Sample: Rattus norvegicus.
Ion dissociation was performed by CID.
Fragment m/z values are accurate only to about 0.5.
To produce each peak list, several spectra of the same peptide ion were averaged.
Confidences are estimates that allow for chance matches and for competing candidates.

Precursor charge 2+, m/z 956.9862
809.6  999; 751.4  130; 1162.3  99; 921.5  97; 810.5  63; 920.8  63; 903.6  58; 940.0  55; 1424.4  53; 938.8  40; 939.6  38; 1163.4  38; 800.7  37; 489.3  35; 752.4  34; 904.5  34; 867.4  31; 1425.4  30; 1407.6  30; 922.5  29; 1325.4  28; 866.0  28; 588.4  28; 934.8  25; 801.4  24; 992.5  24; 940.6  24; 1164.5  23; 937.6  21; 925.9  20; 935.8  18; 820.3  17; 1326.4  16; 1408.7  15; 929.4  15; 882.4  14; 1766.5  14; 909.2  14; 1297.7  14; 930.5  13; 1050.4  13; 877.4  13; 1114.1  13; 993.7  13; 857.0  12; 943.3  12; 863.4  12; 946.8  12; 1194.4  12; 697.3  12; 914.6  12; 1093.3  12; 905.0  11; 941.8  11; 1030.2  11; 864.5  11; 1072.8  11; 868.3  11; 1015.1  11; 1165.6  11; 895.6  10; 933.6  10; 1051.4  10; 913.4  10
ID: Q[-17.0265]AIPLDQNEGIYVQDVK, secure, 99%
Modified residues: cyclisation to pyroglutamate on Q1 | Chemical formula: C85H133N21O29 | Calculated mass: 1911.9578 Da | Cleavages seen: 5 of 16 | Organism: Rattus norvegicus
Interpreted peaks: y5 (588.4); y6 (751.4); y8 (921.5); y14(2+) (809.6); y15(2+) (866.0); b9 (992.5); b11 (1162.3); b12 (1325.4); y8-H2O (903.6); y6+i (752.4); y8+i (922.5); b11+i (1163.4); b12+i (1326.4)